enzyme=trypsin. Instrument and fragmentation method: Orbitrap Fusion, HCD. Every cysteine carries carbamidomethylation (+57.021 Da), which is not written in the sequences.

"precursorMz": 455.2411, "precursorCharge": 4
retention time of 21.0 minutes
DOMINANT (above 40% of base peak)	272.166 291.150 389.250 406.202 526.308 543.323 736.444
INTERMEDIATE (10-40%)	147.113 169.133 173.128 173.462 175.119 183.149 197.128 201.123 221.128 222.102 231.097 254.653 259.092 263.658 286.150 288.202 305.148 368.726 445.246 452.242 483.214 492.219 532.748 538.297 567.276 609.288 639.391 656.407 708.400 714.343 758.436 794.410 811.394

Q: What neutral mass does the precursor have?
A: It comes to 1816.935 Da, via (m/z − 1.00728) × 4.

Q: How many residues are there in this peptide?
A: Number of residues: 15.

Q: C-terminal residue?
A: R = arginine.

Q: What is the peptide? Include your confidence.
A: REWHTEGSVPLHTLR
Reliability: 0.99
Alternative assignments: none close

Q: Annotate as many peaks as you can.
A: 175.119 = y1; 254.653 = y4-H2O^2+; 263.658 = y4^2+; 286.150 = b2; 288.202 = y2; 305.148 = b4^2+; 368.726 = y6^2+; 389.250 = y3; 483.214 = b8-H2O^2+; 492.219 = b8^2+; 526.308 = y4; 532.748 = b9-H2O^2+; 609.288 = b4; 639.391 = y5; 736.444 = y6

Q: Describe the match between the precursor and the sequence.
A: The calculated m/z equals 455.2406; accordingly, the error equals +1.1 ppm.

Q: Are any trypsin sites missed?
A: 1, after R1.

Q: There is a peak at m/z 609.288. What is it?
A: Ion b4 is the peak at m/z 609.288: the first 4 residues (REWH), charge 1+.

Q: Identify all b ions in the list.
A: b2, b4 and b8.